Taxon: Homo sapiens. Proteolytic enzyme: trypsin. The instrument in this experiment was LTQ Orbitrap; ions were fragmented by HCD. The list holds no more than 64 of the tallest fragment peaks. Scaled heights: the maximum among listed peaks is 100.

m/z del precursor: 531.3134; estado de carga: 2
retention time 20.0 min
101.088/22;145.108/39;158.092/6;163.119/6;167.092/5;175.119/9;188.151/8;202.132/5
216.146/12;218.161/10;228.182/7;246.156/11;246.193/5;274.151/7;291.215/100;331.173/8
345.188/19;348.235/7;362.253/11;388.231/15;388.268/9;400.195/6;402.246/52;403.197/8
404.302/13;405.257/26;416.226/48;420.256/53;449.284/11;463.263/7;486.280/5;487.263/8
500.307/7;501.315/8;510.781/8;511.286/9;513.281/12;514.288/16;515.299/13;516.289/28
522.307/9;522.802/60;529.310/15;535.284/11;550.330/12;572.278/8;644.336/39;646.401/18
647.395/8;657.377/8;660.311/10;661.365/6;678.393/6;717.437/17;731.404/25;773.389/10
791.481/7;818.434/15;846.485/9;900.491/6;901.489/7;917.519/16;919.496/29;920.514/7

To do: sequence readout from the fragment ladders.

The precursor, m/z 531.3134 with charge state 2+, has neutral mass 1060.612 Da.

Here is the y series, read from the C-terminus and starting from water plus a proton (19.018):
y1 291.215: +272.197 = K(+144.10)
y2 405.257: +114.042 = N
y4 646.401: +241.144 = possibly L/I + Q (order not shown)
y5 717.437: +71.036 = A
y6 846.485: +129.048 = E
What is left from the last y ion to MH+: 215.13 = A with the terminal +144.10

Start at 1.007 (a proton) and follow the b series from the N-terminus:
b1 216.146: +215.139 = A with the terminal +144.10
b2 345.188: +129.042 = E
b3 416.226: +71.038 = A
b4 529.310: +113.084 = L/I
From the final b ion to the full peptide (MH+, water subtracted): 514.30 = a gap of unknown composition

Across the two ladders, b 529.310 to the complement of y 405.257: 128.06 = Q

The match is the peptide (itraq4)-AEAIQNK(itraq4). Its calculated mass is 1060.612 Da. These steps cannot tell L from I.

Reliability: 99%
Peaks accounted for:
ion	m/z
y1	291.22
y2	405.26
y4	646.40
y5	717.44
y6	846.49
b1	216.15
b2	345.19
b3	416.23
b4	529.31
y3-NH3	516.29
a1	188.15
a3	388.23
a4	501.32
prec-H2O^2	522.31
prec-NH3^2	522.80
whole tag	145.11